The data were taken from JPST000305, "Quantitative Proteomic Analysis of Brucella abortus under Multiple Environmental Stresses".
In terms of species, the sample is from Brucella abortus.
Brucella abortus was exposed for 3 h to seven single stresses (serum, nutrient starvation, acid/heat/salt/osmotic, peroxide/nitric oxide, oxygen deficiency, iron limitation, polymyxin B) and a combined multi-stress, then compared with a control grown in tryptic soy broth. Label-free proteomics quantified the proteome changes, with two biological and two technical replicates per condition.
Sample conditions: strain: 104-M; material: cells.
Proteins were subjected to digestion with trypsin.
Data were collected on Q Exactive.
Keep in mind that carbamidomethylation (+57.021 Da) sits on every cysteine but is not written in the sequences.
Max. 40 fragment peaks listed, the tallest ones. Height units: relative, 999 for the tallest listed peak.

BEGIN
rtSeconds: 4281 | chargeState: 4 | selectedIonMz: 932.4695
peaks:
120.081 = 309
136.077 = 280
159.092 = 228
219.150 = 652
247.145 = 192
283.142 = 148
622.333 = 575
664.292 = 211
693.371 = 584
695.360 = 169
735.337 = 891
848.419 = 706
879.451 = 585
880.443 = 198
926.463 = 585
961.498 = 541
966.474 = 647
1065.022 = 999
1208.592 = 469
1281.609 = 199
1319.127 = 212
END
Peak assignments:
- imm F, 120.081
- imm Y, 136.077
- b5-H2O, 622.333
- y6, 664.292
- y7, 735.337
- y8, 848.419
- b9, 926.463
- y9, 961.498
- b20^2, 1065.022
- b12, 1281.609
Possible identities:
  FLELHSGAAPEEPIDAHSVQPYYTLLLAEEAGMK	tentative